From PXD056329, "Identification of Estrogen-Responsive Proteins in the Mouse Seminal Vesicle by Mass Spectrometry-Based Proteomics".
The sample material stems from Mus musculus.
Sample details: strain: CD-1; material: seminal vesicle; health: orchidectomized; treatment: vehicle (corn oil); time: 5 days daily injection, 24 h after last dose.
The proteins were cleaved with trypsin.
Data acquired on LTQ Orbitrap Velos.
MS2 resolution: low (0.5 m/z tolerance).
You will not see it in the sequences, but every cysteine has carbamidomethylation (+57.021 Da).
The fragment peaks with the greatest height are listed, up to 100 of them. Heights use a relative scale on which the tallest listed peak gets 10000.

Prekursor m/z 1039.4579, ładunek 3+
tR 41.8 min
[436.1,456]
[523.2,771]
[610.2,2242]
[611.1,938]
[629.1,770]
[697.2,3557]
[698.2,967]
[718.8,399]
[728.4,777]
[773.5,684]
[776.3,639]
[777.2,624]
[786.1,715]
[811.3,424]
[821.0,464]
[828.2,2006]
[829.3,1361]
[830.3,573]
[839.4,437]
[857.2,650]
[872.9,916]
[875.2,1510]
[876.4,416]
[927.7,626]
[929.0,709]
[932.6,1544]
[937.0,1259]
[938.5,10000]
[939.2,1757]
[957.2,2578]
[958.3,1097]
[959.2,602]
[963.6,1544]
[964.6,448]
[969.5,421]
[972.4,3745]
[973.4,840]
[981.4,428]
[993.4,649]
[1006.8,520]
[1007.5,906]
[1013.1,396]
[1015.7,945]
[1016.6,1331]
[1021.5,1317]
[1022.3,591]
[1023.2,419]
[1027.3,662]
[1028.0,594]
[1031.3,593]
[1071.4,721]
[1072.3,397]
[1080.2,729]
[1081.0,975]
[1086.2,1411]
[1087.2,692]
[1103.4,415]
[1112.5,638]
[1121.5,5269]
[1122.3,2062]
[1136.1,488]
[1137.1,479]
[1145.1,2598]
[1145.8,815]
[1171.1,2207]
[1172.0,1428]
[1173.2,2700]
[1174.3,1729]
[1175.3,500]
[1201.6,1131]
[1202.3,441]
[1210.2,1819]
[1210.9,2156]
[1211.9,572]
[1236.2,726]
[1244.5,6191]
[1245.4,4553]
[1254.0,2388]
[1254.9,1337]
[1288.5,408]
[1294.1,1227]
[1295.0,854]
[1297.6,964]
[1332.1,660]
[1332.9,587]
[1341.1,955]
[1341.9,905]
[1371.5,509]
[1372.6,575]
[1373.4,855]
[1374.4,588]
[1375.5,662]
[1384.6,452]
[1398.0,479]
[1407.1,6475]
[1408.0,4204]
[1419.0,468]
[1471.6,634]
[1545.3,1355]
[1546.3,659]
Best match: SSEPEVFVRPQDSIGDEASEEMSSSSSSR
P(correct): 99%
Alternatives: none found
Molecular formula: C125H198N36O55S | Monoisotopic mass: 3115.3524 Da | Mass error: -0.2 ppm | Precursor neutral mass: 3115.352 Da
Fragment matches: 436.1 = y4 | 523.2 = y5 | 610.2 = y6 | 629.1 = b6 | 697.2 = y7 | 698.2 = y7 M+1 | 776.3 = b7 | 828.2 = y8 | 829.3 = y8 M+1 | 875.2 = b8 | 937.0 = b17 2+ | 938.5 = y26 3+ | 939.2 = y9-H2O | 957.2 = y9 | 958.3 = y9 M+1 | 972.4 = b18 2+ | 1031.3 = b9 | 1086.2 = y10 | 1087.2 = y10 M+1 | 1121.5 = y21 2+ | 1145.1 = b21 2+ | 1171.1 = y22 2+ | 1173.2 = y11 | 1174.3 = y11 M+1 | 1201.6 = b22-H2O 2+ | 1210.9 = b22 2+ | 1244.5 = y23 2+ | 1254.0 = b23 2+ | 1294.1 = y24 2+ | 1297.6 = b24 2+ | 1341.1 = b25 2+ | 1371.5 = b12 | 1373.4 = y13 | 1374.4 = y13 M+1 | 1384.6 = b26 2+ | 1407.1 = y26 2+ | 1545.3 = y15 | 1546.3 = y15 M+1